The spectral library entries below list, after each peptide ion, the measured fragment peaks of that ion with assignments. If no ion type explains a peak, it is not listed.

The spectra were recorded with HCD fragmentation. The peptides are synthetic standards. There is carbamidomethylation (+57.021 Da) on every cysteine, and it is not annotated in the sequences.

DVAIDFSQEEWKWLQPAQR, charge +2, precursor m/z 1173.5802
175.118 (88) <y1>
187.106 (87) <a2>
215.103 (142) <b2>
286.139 (292) <b3>
300.157 (57) <int(AID)>
399.223 (83) <b4>
454.240 (52) <y4-NH3>
471.268 (999) <y4>
514.251 (99) <b5>
599.324 (366) <y5>
661.317 (117) <b6>
712.408 (367) <y6>
790.898 (57) <y12-H2O(2+)>
843.421 (93) <y13(2+)>
898.488 (788) <y7>
916.957 (676) <y14(2+)>
974.471 (314) <y15(2+)>
1005.441 (83) <b9>
1026.586 (325) <y8>
1031.007 (299) <y16(2+)>
1066.529 (424) <y17(2+)>
1116.049 (270) <y18(2+)>
1134.494 (156) <b10>
1164.582 (482) <parent-H2O(2+)>
1165.061 (473) <parent-NH3(2+)>
1212.656 (305) <y9>
1320.587 (66) <b11>
1341.721 (209) <y10>
1470.726 (190) <y11>
1598.801 (140) <y12>
1634.738 (109) <b13>
1747.829 (190) <b14>
1832.907 (101) <y14>
1875.877 (237) <b15>
1947.921 (152) <y15>
Posterior probability: 0.99